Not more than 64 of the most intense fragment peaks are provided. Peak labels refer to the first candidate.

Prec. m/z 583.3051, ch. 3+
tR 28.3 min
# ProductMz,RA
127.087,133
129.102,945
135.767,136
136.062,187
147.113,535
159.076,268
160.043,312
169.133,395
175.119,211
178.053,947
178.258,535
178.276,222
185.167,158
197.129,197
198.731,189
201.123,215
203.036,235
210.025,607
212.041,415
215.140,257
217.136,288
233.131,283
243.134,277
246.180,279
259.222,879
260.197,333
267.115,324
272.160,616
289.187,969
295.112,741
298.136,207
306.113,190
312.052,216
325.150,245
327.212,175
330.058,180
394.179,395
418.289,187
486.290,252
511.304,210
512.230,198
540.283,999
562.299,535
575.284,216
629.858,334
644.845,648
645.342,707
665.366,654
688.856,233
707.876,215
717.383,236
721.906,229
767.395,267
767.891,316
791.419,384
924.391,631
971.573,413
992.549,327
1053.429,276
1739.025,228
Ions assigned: [(147.113, "y1"), (246.180, "y2"), (511.304, "y4"), (971.573, "y8"), (486.290, "y8^2"), (629.858, "y11^2"), (665.366, "y12^2"), (721.906, "y13^2"), (159.076, "b2"), (306.113, "b3"), (129.102, "y1-H2O")]
Shortlist:
1) GTM[Oxidation]IASEAPLLHHQVK 0.90
Elemental formula: C76H126N22O23S
Theoretical neutral mass: 1746.9087 Da
Mass error: -8.7 ppm
Explained intensity: 19%
Cleavages seen: 8 of 15
Residues whose order the peaks leave open: G1-T2, S6-A8, P9-H12, H13-Q14

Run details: Source species: Mus musculus. The sample: material: kidney; time: adult; extract: 80S ribosome (monosome) proteins. The peptides come from proteins digested with trypsin. Precursors were fragmented using HCD; instrument: Orbitrap Fusion Lumos.